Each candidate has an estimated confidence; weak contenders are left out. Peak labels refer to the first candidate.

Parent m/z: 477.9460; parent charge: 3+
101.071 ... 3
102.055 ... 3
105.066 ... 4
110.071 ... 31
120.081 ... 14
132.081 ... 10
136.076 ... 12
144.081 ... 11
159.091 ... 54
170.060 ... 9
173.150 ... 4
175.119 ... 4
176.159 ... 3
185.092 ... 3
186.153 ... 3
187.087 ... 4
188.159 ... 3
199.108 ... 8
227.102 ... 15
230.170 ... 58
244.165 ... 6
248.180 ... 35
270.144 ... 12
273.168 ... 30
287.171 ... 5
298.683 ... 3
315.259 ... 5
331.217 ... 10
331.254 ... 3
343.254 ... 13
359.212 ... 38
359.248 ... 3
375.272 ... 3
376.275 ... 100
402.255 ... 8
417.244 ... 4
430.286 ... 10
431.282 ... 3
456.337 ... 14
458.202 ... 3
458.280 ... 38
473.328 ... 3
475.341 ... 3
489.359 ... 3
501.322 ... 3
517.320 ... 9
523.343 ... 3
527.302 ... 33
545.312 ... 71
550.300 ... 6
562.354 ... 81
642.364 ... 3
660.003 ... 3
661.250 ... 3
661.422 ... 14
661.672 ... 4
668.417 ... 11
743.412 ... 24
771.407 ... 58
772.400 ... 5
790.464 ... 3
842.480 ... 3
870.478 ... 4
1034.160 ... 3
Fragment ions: y1 376.275; y2 562.354; y3 661.422; y3++ 331.217; y4 790.464; b1 359.212; b2 458.280; b3 545.312; b4 642.364; b5 771.407; b6 870.478; y1-NH3 359.248; y2-NH3++ 273.168; b3-H2O 527.302; a2 430.286; a3 517.320; a5 743.412; a6 842.480; SP internal 185.092; PE-CO internal 199.108; PE internal 227.102; imm E 102.055; imm W 159.091; tag ion 230.170
Rank 1: [TMT6plex]-EVSPEVWK[TMT6plex]
Assignment confidence: confident, 99%
Molecular formula: C61[13C]8H108N12[15N]2O18; Calculated monoisotopic mass: 1430.8175 Da; Mass error: -0.9 ppm; Share of listed intensity explained: 70%; Cleavages seen: 7 of 7; Order taken from the database: none

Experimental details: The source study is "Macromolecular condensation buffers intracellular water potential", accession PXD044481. The specimen is from Mus musculus. Experimental condition: material: primary lung fibroblasts; tmt channels: control, hypoosmotic, hyperosmotic, low temperature, high temperature (duplicates) mixed in one run. Enzyme: trypsin. The spectra come from Q Exactive, and fragmentation was by HCD.